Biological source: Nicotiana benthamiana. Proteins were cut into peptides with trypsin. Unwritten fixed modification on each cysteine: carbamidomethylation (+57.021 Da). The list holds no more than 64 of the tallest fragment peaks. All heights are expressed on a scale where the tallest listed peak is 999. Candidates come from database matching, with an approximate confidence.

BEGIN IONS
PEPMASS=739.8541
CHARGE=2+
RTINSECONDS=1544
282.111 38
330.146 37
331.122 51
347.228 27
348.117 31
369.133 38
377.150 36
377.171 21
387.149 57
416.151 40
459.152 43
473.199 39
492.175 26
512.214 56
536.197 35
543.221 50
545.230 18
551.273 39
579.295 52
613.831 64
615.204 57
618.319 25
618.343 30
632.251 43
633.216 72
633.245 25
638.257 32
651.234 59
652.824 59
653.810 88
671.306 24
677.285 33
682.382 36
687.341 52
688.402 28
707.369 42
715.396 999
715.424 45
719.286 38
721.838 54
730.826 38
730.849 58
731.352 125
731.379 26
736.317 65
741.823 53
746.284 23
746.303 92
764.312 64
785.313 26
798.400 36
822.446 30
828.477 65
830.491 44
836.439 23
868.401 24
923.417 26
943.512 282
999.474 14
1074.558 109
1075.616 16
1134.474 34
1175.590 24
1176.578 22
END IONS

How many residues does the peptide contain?
Residue count: 14.

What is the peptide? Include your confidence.
  SSETMDIPDGVSIK: 99%

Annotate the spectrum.
347.228: y(3)
387.149: b(4)-H2O
536.197: b(5)
579.295: y(11)-H2O++
618.343: y(6)
633.216: b(6)-H2O
651.234: b(6)
652.824: y(12)++
687.341: y(13)-H2O++
715.396: y(7)
730.849: precursor-H2O++
731.352: precursor-NH3++
736.317: a(7)
746.303: b(7)-H2O
764.312: b(7)
828.477: y(8)
943.512: y(9)
1074.558: y(10)
1175.590: y(11)